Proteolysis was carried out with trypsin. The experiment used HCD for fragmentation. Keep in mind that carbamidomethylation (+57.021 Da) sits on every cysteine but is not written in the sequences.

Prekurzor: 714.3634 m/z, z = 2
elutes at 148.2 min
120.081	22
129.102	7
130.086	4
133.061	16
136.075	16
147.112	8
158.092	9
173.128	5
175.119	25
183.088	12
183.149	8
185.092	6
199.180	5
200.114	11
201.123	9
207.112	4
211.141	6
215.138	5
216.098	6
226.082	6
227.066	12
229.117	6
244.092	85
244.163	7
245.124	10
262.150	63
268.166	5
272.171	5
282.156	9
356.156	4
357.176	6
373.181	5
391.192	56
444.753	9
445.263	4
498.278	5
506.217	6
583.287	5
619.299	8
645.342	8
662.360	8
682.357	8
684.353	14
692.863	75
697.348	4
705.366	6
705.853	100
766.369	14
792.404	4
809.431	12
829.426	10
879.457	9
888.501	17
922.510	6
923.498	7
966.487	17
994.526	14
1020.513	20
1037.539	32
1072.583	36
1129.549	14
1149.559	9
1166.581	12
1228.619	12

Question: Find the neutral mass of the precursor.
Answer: Computed: 1426.712 Da. Method: (m/z − 1.00728) × 2.

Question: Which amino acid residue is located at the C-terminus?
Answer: The residue is arginine (R).

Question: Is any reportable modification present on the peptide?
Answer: Yes, the peptide carries carbamylation on the N-terminus.

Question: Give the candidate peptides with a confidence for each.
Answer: [Carbamyl]-RVYSLFLDESR
Estimated confidence: 0.99
Also possible: n/a

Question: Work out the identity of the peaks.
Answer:
705.853 → p-NH3++
262.150 → y2
391.192 → y3
1037.539 → b8
175.119 → y1
120.081 → imm. F
1020.513 → b8-NH3
966.487 → y8
136.075 → imm. Y
766.369 → y6
1129.549 → y9
1228.619 → y10
1166.581 → b9
809.431 → b6
200.114 → b1
245.124 → y2-NH3
879.457 → y7
158.092 → y1-NH3
1149.559 → b9-NH3
282.156 → b2-NH3
201.123 → int SL
662.360 → b5
619.299 → y5
705.366 → p-H2O++
506.217 → y4
229.117 → int LD
922.510 → b7
373.181 → y3-H2O
173.128 → int SL-CO
792.404 → b6-NH3

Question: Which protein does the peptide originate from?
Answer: RuvB-like 2 (RUVBL2, Q9Y230), residues 428 to 438.